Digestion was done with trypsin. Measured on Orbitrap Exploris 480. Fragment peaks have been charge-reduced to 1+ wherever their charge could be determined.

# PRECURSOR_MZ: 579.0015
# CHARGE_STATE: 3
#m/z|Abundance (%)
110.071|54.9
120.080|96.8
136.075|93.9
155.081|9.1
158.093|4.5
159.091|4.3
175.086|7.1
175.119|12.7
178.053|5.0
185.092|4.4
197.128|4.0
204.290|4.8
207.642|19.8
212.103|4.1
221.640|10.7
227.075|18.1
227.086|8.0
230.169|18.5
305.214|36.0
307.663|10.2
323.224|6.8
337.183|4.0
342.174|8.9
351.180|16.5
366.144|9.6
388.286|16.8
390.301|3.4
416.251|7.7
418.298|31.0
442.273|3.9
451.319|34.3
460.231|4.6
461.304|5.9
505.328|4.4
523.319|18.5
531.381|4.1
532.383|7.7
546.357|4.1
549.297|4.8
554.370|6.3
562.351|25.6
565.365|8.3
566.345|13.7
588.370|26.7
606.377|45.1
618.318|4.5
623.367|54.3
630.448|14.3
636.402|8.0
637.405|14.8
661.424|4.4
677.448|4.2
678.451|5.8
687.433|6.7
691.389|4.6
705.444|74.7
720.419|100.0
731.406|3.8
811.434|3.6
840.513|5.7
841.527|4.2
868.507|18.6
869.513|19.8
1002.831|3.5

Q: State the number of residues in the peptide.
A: Peptide length = 10 residues.

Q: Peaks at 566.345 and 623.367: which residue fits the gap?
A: Gap 57.022: glycine (G), residue mass 57.021.

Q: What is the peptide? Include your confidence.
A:
1) [+304.2071]-LSTVYFPGDK[+304.2071]	0.99

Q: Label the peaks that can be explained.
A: 120.08 [Imm-F]; 136.08 [Imm-Y]; 155.08 [int(PG)]; 305.21 [intact tag]; 390.30 [a1]; 418.30 [b1]; 451.32 [y1]; 505.33 [b2]; 566.35 [y2]; 588.37 [b3-H2O]; 606.38 [b3]; 623.37 [y3]; 677.45 [a4]; 687.43 [b4-H2O]; 705.44 [b4]; 720.42 [y4]; 840.51 [a5]; 868.51 [b5]; 869.51 [b5 M+1]

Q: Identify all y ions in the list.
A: y1, y2, y3 and y4.

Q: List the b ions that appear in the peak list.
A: b1, b2, b3, b4 and b5.